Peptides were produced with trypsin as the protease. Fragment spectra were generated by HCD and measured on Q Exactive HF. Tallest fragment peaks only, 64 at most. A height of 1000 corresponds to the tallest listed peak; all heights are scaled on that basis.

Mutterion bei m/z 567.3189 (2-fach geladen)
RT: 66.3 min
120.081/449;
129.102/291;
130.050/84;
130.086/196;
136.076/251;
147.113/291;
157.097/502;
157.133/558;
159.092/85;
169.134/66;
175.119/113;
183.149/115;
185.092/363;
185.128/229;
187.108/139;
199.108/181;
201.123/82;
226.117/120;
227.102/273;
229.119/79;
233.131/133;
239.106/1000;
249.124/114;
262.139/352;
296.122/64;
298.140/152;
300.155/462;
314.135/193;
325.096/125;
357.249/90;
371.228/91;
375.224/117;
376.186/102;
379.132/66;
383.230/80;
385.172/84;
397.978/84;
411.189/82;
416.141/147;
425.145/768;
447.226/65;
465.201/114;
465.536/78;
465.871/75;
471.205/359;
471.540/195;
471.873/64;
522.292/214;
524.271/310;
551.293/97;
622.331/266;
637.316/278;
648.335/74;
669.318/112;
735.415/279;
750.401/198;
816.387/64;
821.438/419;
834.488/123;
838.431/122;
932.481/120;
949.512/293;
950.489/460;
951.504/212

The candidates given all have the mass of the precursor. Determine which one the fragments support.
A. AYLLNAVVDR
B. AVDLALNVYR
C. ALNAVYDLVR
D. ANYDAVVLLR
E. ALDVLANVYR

E, ALDVLANVYR. Tally of matched b and y ions: 1 for A, 3 for B, 3 for C, 1 for D and 8 for E.

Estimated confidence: 0.99
Matched peaks: 157.133 [a2] | 300.155 [b3] | 949.512 [y8] | 735.415 [y6] | 622.331 [y5] | 136.076 [Imm-Y] | 185.128 [b2] | 834.488 [y7] | 932.481 [y8-NH3] | 175.119 [y1] | 551.293 [y4]